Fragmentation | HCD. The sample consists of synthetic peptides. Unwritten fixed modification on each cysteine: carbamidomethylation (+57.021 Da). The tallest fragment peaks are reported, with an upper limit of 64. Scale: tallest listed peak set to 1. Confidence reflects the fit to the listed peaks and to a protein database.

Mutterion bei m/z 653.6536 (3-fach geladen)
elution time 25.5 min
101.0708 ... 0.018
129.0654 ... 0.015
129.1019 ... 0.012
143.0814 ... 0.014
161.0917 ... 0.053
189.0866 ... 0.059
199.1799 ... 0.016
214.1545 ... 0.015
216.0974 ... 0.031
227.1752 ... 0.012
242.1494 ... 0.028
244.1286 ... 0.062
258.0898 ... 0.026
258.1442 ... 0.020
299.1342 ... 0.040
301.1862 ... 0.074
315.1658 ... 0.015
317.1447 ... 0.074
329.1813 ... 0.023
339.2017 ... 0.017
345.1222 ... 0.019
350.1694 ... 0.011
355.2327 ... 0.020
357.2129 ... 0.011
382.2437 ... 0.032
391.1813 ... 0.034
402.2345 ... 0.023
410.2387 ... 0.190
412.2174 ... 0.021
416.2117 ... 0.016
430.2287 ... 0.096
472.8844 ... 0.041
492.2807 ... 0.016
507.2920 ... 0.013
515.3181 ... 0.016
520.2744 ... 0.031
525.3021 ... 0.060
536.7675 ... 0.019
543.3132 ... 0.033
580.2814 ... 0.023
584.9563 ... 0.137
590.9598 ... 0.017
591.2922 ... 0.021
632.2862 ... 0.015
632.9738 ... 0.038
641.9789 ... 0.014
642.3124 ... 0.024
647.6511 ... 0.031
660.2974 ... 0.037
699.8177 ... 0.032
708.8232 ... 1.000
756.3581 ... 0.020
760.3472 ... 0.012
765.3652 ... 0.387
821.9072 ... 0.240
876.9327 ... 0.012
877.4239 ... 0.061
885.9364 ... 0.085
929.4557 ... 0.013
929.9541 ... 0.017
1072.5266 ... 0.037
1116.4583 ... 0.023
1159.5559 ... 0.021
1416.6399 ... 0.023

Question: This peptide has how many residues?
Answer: A total of 18 residues.

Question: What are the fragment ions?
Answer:
ion	m/z
y3	301.1862
y4	416.2117
y6	632.2862
y7	760.3472
y10	1072.5266
y10^2	536.7675
y11	1159.5559
y11^2	580.2814
y12^2	660.2974
y13	1416.6399
y13^2	708.8232
y14^2	765.3652
y15^2	821.9072
y16^2	885.9364
y16^3	590.9598
y17^2	929.4557
b2	189.0866
b3	317.1447
b4	430.2287
b5	543.3132
y1-H2O	129.1019
y13-H2O^2	699.8177
y14-H2O^2	756.3581
y16-H2O^2	876.9327
y16-NH3^2	877.4239
b3-H2O	299.1342
b4-H2O	412.2174
b5-H2O	525.3021
a2	161.0917
a4	402.2345
a5	515.3181
precursor-H2O^3	647.6511
internal LL-CO	199.1799
internal QL-CO	214.1545
internal SQ	216.0974
internal LL	227.1752
internal QL	242.1494
internal PC	258.0898
internal SQL	329.1813
internal PCS	345.1222
internal QLL	355.2327
imm(Q)	101.0708
y16^3 isotope	591.2922
y17^2 isotope	929.9541

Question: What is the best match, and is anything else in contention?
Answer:
1) TSQLLPCSPSKQSEDGPK, very strong